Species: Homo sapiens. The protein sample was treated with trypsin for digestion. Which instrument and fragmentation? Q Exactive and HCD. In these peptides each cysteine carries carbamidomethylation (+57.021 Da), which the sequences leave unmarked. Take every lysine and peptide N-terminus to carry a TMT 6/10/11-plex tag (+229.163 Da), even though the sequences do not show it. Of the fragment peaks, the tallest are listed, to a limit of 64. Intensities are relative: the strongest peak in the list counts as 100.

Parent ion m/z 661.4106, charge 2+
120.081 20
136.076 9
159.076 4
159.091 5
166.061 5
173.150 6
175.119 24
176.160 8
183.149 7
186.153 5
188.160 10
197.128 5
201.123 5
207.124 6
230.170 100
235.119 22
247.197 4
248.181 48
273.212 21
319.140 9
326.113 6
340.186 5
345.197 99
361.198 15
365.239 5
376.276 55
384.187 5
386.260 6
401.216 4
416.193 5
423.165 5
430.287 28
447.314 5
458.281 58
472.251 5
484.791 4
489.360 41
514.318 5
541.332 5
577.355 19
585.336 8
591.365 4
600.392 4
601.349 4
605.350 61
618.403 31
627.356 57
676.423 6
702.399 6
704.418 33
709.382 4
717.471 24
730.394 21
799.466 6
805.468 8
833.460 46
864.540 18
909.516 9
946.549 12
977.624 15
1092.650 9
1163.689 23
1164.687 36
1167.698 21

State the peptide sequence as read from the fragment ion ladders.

The 2+ precursor at m/z 661.4106 corresponds to a neutral mass of 1320.807 Da.

The y ions, taken from the C-terminus, build up from water plus a proton (19.018):
y1 376.276: +357.258 = K(+229.16)
y2 489.360: +113.084 = L/I
y3 618.403: +129.043 = E
y4 717.471: +99.068 = V
y5 864.540: +147.069 = F
y6 977.624: +113.084 = L/I
Step from the last y ion to MH+: 344.19 = D with the terminal +229.16

b series, read from the N-terminus, starting from a proton (1.007):
b1 345.197: +344.190 = D with the terminal +229.16
b2 458.281: +113.084 = L/I
b3 605.350: +147.069 = F
b4 704.418: +99.068 = V
b5 833.460: +129.042 = E
b6 946.549: +113.089 = L/I
From the last b ion to the whole peptide (MH+, less water): 357.25 = K(+229.16)

We match the spectrum to DLFVELK, calculated mass 1320.806 Da. These steps cannot tell L from I.

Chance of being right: 99%
Fragment matches:
376.276 → y1
489.360 → y2
618.403 → y3
717.471 → y4
864.540 → y5
977.624 → y6
345.197 → b1
458.281 → b2
605.350 → b3
704.418 → b4
833.460 → b5
946.549 → b6
600.392 → y3-H2O
430.287 → a2
577.355 → a3
676.423 → a4
805.468 → a5
120.081 → imm(F)
230.170 → intact tag